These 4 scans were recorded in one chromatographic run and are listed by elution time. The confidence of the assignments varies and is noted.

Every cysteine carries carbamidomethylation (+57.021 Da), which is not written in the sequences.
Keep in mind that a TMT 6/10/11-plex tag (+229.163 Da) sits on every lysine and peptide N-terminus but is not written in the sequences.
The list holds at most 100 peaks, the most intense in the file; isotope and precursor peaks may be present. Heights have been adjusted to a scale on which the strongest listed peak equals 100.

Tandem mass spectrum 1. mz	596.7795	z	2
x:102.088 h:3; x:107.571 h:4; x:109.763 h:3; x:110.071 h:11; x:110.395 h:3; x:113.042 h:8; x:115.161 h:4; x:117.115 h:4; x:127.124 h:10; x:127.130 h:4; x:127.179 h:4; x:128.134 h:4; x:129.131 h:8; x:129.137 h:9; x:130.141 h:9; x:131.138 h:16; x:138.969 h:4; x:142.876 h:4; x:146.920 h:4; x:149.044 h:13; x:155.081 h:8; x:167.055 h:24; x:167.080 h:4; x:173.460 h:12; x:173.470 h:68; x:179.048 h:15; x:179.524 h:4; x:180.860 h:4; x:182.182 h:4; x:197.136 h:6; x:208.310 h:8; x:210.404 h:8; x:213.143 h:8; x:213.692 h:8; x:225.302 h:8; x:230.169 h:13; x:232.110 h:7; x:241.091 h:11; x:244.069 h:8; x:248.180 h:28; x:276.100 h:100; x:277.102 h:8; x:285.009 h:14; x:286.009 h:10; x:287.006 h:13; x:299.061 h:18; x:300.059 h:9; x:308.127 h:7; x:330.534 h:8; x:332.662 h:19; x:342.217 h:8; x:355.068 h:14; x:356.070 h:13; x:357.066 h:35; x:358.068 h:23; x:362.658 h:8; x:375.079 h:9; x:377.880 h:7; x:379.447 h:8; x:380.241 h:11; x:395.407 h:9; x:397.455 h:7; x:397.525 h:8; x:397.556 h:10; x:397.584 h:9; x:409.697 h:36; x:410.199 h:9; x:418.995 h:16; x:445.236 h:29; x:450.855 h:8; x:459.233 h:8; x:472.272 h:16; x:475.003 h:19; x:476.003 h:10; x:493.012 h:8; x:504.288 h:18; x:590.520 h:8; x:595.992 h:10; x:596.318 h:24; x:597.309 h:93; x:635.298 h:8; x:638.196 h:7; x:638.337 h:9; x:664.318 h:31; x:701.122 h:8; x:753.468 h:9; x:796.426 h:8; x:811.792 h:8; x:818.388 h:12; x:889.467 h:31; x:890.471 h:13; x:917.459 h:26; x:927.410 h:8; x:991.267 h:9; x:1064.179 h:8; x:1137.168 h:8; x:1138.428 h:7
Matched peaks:
y1	179.048
y2	276.100
b2	504.288
b3	664.318
b5	818.388
b5^2	409.697
b6	917.459
b6^2	459.233
a6	889.467
imm. H	110.071
intact tag	230.169
tag reporter	127.124
tag reporter	127.130
tag reporter	128.134
tag reporter	129.131
tag reporter	129.137
tag reporter	130.141
tag reporter	131.138
y2 M+1	277.102
b5^2 M+1	410.199
a6 M+1	890.471
Peptide call: HHCPGVPC
Est. probability: 95%
Next best: -
PTMs: only the fixed ones; Calculated monoisotopic mass: 1191.5480 Da

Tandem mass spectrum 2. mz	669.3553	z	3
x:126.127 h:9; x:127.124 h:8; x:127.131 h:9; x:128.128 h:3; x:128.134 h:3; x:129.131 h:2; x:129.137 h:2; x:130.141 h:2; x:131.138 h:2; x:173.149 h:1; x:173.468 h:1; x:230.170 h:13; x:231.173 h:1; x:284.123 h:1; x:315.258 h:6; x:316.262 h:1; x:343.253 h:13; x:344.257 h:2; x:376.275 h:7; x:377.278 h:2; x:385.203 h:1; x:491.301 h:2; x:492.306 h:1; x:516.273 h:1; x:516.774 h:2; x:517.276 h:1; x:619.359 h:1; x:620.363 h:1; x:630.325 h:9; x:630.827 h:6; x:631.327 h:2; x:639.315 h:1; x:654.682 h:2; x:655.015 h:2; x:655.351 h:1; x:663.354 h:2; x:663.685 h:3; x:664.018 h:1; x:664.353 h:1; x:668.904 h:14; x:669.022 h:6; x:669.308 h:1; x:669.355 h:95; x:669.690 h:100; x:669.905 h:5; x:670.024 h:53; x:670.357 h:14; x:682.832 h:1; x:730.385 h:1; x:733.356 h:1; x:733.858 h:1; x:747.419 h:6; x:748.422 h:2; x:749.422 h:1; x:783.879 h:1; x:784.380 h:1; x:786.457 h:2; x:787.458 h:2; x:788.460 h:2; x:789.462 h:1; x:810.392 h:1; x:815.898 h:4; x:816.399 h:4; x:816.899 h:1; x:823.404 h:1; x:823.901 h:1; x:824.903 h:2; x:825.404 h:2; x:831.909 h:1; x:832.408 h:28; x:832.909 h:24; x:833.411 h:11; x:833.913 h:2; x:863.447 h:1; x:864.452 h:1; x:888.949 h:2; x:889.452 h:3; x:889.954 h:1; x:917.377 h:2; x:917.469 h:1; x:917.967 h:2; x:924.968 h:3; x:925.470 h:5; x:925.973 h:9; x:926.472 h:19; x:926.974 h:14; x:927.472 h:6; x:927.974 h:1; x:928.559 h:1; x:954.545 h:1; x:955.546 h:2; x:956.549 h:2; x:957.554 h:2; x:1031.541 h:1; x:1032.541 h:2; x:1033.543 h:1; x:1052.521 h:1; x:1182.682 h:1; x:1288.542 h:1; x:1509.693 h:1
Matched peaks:
y1	376.275
y2	491.301
y3	619.359
y4	747.419
y7	1052.521
y10^2	639.315
y11^2	682.832
y12^2	733.356
y13^2	783.879
y14^2	832.408
b1	343.253
b6	786.457
b8	954.545
y4-NH3	730.385
y14-H2O^2	823.404
a1	315.258
parent-H2O^3	663.354
parent-NH3^3	663.685
parent^3	669.355
intact tag	230.170
tag reporter	126.127
tag reporter	127.124
tag reporter	127.131
tag reporter	128.128
tag reporter	128.134
tag reporter	129.131
tag reporter	129.137
tag reporter	130.141
tag reporter	131.138
intact tag M+1	231.173
a1 M+1	316.262
b1 M+1	344.257
y1 M+1	377.278
y2 M+1	492.306
parent-NH3^3 M+1	664.018
parent-NH3^3 M+2	664.353
parent^3 M+1	669.690
parent^3 M+2	670.024
parent^3 M+3	670.357
y12^2 M+1	733.858
y4 M+1	748.422
y4 M+2	749.422
y13^2 M+1	784.380
y14-H2O^2 M+1	823.901
y14^2 M+1	832.909
y14^2 M+2	833.411
y14^2 M+3	833.913
Peptide call: LPTTSGPAPADQQDK + a sodium ion in place of a proton (+21.982 Da) (site open)
Est. probability: 90%
Next best: -

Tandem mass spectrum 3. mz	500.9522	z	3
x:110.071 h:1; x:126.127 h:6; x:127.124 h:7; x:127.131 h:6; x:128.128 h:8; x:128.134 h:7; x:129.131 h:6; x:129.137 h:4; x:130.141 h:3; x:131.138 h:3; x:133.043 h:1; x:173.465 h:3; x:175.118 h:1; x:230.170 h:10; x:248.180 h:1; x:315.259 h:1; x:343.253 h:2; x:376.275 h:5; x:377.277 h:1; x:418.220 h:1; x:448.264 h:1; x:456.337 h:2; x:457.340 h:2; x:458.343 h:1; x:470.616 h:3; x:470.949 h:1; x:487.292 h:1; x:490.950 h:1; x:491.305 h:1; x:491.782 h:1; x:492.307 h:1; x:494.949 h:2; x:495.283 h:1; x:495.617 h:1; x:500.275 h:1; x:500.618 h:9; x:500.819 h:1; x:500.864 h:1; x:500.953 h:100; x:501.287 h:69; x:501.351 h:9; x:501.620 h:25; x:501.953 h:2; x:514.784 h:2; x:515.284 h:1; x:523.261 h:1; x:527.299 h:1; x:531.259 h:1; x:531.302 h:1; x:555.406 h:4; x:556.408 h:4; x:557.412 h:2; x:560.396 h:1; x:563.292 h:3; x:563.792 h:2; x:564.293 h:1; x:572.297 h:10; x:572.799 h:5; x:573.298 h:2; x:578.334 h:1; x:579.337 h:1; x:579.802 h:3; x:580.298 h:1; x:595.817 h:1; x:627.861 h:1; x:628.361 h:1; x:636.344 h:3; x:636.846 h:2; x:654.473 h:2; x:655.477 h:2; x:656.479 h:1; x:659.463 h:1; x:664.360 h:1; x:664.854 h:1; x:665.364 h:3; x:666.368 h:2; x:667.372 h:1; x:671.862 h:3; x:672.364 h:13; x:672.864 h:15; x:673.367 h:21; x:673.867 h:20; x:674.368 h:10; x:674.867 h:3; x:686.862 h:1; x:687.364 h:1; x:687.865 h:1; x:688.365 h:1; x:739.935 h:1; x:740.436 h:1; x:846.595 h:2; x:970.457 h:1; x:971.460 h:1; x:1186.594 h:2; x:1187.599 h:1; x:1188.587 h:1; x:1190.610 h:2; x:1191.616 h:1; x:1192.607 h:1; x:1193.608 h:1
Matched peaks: nothing assigned
Peptide call: no reliable match

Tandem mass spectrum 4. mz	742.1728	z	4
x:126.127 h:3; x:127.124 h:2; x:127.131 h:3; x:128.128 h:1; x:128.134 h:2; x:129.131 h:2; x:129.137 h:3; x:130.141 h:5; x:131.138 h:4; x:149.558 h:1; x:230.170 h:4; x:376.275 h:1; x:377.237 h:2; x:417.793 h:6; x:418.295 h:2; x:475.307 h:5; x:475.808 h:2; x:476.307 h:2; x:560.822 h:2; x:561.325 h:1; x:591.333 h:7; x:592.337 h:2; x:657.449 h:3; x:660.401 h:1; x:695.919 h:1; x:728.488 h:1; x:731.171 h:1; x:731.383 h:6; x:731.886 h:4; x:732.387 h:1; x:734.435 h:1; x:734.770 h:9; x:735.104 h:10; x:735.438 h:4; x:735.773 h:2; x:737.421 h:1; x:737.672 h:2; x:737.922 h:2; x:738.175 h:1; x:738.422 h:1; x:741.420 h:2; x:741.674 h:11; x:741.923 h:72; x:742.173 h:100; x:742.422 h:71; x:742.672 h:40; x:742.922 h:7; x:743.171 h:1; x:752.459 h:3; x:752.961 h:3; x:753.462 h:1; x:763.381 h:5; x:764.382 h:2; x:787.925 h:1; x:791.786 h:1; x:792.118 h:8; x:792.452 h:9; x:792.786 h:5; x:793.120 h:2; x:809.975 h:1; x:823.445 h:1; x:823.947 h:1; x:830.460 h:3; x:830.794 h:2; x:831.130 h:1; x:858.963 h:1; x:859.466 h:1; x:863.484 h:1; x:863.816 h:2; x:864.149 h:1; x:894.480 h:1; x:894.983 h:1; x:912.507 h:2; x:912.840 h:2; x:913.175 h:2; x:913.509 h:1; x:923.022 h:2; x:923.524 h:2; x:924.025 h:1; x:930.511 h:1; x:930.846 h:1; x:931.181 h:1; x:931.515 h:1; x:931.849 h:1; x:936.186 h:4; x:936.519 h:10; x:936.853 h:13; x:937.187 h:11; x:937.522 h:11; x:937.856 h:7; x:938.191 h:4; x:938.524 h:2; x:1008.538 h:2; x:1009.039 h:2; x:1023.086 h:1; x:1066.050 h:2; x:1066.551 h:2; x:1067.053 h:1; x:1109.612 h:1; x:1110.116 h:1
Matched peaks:
y1	376.275
y3^2	417.793
y4^2	475.307
y8^2	660.401
y9^2	695.919
y10^2	752.459
y11^2	809.975
y13^2	923.022
y14^3	734.770
y16^3	792.118
y17^3	830.460
y18^3	863.484
b1	377.237
b3	591.333
b5	763.381
b6^2	560.822
b9^2	731.383
b10^2	787.925
b11^2	823.445
b12^2	858.963
b13^2	894.480
b15^2	1008.538
b16^2	1066.050
parent-H2O^4	737.421
parent-NH3^4	737.672
parent^4	741.923
intact tag	230.170
tag reporter	126.127
tag reporter	127.124
tag reporter	127.131
tag reporter	128.128
tag reporter	128.134
tag reporter	129.131
tag reporter	129.137
tag reporter	130.141
tag reporter	131.138
y3^2 M+1	418.295
y4^2 M+1	475.808
y4^2 M+2	476.307
b6^2 M+1	561.325
b3 M+1	592.337
b9^2 M+1	731.886
b9^2 M+2	732.387
y14^3 M+1	735.104
y14^3 M+2	735.438
y14^3 M+3	735.773
parent-NH3^4 M+1	737.922
parent-NH3^4 M+2	738.175
parent-NH3^4 M+3	738.422
parent^4 M+1	742.173
parent^4 M+2	742.422
parent^4 M+3	742.672
y10^2 M+1	752.961
y10^2 M+2	753.462
b5 M+1	764.382
y16^3 M+1	792.452
y16^3 M+2	792.786
y16^3 M+3	793.120
b11^2 M+1	823.947
y17^3 M+1	830.794
y17^3 M+2	831.130
b12^2 M+1	859.466
y18^3 M+1	863.816
y18^3 M+2	864.149
b13^2 M+1	894.983
y13^2 M+1	923.524
y13^2 M+2	924.025
b15^2 M+1	1009.039
b16^2 M+1	1066.551
b16^2 M+2	1067.053
Peptide call: FVN(deam)GDKPEDIAAAIDDKTK isolated at M+1
Est. probability: 90%
Next best: -
PTMs: deamidation on N3; Calculated monoisotopic mass: 2963.6627 Da

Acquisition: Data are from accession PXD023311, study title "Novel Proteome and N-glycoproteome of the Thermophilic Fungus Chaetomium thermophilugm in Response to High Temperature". This one is from Thermochaetoides thermophila. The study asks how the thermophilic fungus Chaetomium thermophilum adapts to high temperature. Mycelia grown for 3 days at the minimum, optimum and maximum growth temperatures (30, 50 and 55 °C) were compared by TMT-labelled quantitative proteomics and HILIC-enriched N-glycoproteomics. Sample conditions: strain: CGMCC 3.17990; material: mycelium; medium: CCM medium; time: 3 days growth; temperature: 30, 50 and 55 °C mixed in one TMT set; fraction: 14. The proteins underwent trypsin digestion. For these measurements the instrument was Q Exactive Plus and fragmentation was done by HCD.